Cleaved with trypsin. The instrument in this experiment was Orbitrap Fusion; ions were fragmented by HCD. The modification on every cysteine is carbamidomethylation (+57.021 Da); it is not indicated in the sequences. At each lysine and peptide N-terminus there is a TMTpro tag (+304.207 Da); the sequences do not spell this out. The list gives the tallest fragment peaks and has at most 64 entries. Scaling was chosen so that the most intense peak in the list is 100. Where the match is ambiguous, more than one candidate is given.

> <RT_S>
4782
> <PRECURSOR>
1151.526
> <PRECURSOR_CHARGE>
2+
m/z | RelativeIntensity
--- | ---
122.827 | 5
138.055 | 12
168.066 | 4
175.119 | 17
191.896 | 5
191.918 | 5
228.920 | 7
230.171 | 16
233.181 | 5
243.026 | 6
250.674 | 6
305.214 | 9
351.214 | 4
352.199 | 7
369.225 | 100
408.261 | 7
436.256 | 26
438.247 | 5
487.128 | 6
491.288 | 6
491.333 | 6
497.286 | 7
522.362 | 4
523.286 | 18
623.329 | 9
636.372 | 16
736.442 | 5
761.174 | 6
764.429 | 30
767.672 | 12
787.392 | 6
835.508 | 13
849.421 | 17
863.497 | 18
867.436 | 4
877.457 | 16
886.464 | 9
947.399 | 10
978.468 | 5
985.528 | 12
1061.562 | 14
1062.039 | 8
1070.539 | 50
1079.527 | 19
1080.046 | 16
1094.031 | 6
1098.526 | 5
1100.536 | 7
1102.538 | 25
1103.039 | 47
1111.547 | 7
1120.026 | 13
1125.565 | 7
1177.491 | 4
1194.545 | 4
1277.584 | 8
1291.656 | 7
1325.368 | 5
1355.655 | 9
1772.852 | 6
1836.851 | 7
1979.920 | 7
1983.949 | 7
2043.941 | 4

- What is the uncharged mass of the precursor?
  The value is 2301.037 Da, the product of (m/z − 1.00728) and 2.

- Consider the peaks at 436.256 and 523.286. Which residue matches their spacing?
  The residue mass of serine (S) is 87.032, which matches the gap of 87.030.

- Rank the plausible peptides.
  MSLQVM(+15.99)DTEPEGQS(+79.97)PPR (prob. 99%)

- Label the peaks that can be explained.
  y1 at 175.119; y3 at 369.225; y8 at 947.399; y10 at 1177.491; b1 at 436.256; b2 at 523.286; b3 at 636.372; b4 at 764.429; b5 at 863.497; b7 at 1125.565; b9 at 1355.655; y3-H2O at 351.214; y3-NH3 at 352.199; y4-H3PO4 at 438.247; y6-H3PO4 at 623.329; y8-H3PO4 at 849.421; y9-H3PO4 at 978.468; y11-H3PO4 at 1194.545; b7-CH4SO at 1061.562; b9-CH4SO at 1291.656; a1 at 408.261; a5 at 835.508; parent-H3PO4++ at 1102.538; tag ion at 305.214; parent-H3PO4++ iso1 at 1103.039

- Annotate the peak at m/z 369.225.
  Peak at m/z 369.225, assigned y3: the last 3 residues (PPR), charge 1+.